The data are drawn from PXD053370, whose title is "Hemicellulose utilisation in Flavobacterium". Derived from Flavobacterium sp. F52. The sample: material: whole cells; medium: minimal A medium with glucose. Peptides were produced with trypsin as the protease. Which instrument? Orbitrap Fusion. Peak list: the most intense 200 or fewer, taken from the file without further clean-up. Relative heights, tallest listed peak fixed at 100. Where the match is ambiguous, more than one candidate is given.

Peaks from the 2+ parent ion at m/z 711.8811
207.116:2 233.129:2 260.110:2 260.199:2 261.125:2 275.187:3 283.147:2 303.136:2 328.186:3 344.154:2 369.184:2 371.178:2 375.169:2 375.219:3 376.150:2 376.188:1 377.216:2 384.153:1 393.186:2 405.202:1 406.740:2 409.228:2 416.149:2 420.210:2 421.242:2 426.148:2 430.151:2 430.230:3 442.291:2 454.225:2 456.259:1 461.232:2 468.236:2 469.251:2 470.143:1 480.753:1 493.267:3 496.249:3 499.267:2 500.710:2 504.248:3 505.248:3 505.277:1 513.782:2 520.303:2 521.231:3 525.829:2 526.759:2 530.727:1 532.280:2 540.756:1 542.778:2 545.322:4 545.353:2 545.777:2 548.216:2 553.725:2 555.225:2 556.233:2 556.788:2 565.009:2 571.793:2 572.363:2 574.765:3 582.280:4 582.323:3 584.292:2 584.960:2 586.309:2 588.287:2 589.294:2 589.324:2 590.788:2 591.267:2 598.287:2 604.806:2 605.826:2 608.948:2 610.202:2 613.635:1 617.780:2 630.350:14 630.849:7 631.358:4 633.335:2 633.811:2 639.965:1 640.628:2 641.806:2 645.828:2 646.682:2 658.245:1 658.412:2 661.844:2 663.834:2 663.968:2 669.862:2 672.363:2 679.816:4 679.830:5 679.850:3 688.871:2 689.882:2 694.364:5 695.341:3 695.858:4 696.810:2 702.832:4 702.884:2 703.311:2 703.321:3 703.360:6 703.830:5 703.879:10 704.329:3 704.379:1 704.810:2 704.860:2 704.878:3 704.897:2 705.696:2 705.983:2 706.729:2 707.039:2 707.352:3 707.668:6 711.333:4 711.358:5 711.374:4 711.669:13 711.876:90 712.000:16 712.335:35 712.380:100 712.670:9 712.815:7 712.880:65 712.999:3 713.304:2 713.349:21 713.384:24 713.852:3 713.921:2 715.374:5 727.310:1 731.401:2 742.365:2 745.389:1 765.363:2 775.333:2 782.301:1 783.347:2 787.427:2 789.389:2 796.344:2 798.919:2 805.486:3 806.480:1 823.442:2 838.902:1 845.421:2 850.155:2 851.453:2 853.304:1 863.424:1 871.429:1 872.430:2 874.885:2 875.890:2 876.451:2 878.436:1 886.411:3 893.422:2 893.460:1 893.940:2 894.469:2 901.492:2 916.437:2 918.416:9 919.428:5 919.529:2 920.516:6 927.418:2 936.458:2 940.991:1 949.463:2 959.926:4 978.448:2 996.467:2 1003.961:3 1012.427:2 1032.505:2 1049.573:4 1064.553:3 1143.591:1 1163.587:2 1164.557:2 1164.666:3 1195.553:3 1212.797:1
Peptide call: YPDKNFIGIDIK
ID confidence: confident, 99%
Elemental formula: C67H103N15O19 | Monoisotopic mass: 1421.7555 Da | Bond coverage: 10 of 11 | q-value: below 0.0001 | Protein match: tRNA (guanine-N(7)-)-methyltransferase (trmB, A0ABY0L841) | Observed mass: 1421.748 Da
Matched peaks: y2 = 260.20, y3 = 375.22, y5 = 545.32, y6 = 658.41, y7 = 805.49, y8 = 919.53, y11²⁺ = 630.35, b2 = 261.13, b3 = 376.15, b4 = 504.25, b6 = 765.36, b7 = 878.44, b8²⁺ = 468.24, b10 = 1163.59, b10²⁺ = 582.28, a2 = 233.13, precursor-H2O²⁺ = 702.88, precursor-NH3²⁺ = 703.36, y11²⁺ M+1 = 630.85